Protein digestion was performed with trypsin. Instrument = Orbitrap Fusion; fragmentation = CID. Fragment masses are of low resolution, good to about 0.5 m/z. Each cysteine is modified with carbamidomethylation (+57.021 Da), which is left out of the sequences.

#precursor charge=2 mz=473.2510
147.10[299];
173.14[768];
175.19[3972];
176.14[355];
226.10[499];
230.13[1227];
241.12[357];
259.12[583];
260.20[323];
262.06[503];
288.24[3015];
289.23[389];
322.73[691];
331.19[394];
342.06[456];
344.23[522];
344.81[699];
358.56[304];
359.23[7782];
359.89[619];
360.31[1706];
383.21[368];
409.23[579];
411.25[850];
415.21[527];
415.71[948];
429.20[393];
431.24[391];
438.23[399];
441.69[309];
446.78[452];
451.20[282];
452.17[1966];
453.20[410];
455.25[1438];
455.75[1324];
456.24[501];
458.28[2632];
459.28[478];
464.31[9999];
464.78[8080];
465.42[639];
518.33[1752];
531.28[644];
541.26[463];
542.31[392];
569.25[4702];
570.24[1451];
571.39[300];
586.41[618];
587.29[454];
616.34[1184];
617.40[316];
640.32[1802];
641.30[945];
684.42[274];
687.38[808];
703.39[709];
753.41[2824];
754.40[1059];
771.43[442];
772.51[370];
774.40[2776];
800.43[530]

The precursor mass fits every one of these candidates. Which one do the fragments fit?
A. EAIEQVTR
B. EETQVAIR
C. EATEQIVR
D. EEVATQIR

Candidate B. Matched fragment ions of the b and y series: 4 for A, 13 for B, 5 for C and 9 for D.

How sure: 99%
Labelled peaks: 175.19 y(1) +R; 288.24 y(2) +I; 359.23 y(3) +A; 458.28 y(4) +V; 230.13 y(4) 2+; 586.41 y(5) +Q; 687.38 y(6) +T; 344.23 y(6) 2+; 259.12 b(2) +EE; 587.29 b(5) +TQV; 771.43 b(7) +AI; 241.12 b(2)-H2O; 342.06 b(3)-H2O; 569.25 b(5)-H2O; 640.32 b(6)-H2O; 753.41 b(7)-H2O; 464.31 parent-H2O 2+; 459.28 y(4) isotope